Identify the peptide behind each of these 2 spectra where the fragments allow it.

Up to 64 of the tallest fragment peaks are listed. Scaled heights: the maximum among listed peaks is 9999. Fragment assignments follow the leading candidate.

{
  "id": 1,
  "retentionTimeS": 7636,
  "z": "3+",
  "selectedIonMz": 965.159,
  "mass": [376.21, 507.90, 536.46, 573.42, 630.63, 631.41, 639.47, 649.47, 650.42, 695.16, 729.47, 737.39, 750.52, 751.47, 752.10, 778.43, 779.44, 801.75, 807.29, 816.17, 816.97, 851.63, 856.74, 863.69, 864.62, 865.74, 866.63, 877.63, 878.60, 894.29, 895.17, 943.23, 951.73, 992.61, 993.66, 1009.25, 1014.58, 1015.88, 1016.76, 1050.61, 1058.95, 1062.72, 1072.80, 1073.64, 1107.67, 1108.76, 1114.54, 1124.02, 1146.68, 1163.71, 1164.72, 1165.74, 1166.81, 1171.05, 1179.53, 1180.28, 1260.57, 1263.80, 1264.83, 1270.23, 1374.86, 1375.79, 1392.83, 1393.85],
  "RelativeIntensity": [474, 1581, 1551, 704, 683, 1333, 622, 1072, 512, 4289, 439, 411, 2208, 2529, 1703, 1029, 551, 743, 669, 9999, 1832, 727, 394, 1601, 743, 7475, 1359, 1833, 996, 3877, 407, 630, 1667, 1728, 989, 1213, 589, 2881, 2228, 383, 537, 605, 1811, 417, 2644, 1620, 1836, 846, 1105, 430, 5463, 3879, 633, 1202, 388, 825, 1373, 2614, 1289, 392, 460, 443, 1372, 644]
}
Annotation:
y2 +C(cam)K(tmt) 536.46
y3 +L 649.47
y4 +T 750.52
y5 +L 863.69
y6 +E 992.61
y7 +N(deam) 1107.67
y8 +G 1164.72
y9 +V 1263.80
y10 +E 1392.83
y15^2 1009.25
b4 778.43
b5 +V 877.63
b6 +H 1014.58
b6^2 507.90
b7^2 +M 573.42
b8 +D 1260.57
b9^2 +Q 695.16
b10^2 +L 751.47
b11^2 +E 816.17
b12^2 +V 865.74
b13^2 +G 894.29
b14^2 +N(deam) 951.73
b15^2 +E 1015.88
b16^2 +L 1072.80
y8-18 1146.68
y10-18 1374.86
b4 iso1 779.44
y5 iso1 864.62
b5 iso1 878.60
y6 iso1 993.66
y7 iso1 1108.76
y8 iso1 1165.74
y9 iso1 1264.83
y10 iso1 1393.85
Assignment: (tmt)-AYWQVHMDQLEVGN(deam)ELTLC(cam)K(tmt) (prob. 98%)
Molecular formula: C123[13C]8H203N29[15N]2O38S2
Theoretical neutral mass: 2892.4556 Da
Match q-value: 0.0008
Precursor neutral mass: 2892.455 Da

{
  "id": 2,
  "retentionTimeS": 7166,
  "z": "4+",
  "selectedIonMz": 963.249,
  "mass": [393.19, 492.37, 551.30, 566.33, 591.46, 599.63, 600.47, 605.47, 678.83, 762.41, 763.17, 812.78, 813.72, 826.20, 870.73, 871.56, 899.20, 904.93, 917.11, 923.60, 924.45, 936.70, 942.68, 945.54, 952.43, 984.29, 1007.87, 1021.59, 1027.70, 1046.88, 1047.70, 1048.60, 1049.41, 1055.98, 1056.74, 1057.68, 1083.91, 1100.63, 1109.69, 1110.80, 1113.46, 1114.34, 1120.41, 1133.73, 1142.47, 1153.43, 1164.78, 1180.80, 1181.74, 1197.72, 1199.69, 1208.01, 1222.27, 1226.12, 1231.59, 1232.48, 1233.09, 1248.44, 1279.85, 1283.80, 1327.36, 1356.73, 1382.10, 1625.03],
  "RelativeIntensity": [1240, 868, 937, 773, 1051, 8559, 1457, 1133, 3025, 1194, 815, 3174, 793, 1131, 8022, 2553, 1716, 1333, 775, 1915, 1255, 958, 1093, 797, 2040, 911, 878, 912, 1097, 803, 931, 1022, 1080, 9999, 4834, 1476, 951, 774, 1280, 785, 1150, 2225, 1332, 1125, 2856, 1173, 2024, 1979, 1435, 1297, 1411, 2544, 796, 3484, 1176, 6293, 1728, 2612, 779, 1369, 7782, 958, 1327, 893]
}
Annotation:
y7^2 591.46
y15^2 984.29
y16^2 +S 1027.70
y17^2 +G 1055.98
y20^2 +ATD 1199.69
y21^2 +P 1248.44
y22^2 +A 1283.80
y23^2 +S 1327.36
y24^3 +D 923.60
y29^3 1120.41
y30^3 +V 1153.43
b1 +(tmt)-Y 393.19
b2 +V 492.37
b3 +L 605.47
b8 1197.72
b8^2 599.63
b10^2 +SA 678.83
b12^2 +PA 762.41
b14^2 +TD 870.73
b15^2 +G 899.20
b16^2 +S 942.68
b18^2 +GT 1021.59
b21^2 +ALG 1142.47
b13^2 or y11^2 812.78
y18^2 or b20^2 1113.46
b30^3 or b22-18^2 1226.12
y11 or b13 1625.03
Assignment: (tmt)-YVLTGRYDSAPATDGSGTALGWTVAWK(tmt)N(deam)NYR (prob. 35%); alternatively (tmt)-YVLTGRYDSAPATDGSGTALGWTVAWK(tmt)NN(deam)YR (prob. 15%)
The doubt is over which residue is modified.
Precursor neutral mass: 3848.967 Da

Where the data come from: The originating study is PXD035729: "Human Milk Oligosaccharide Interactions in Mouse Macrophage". Organism(s): Mus musculus. The sample: strain: RAW 264.7; material: macrophage cells; extract: streptavidin enrichment of probe-crosslinked proteins. Digestion: trypsin. The fragmentation method was CID. Fragments were measured at unit resolution, so match them within 0.5 m/z.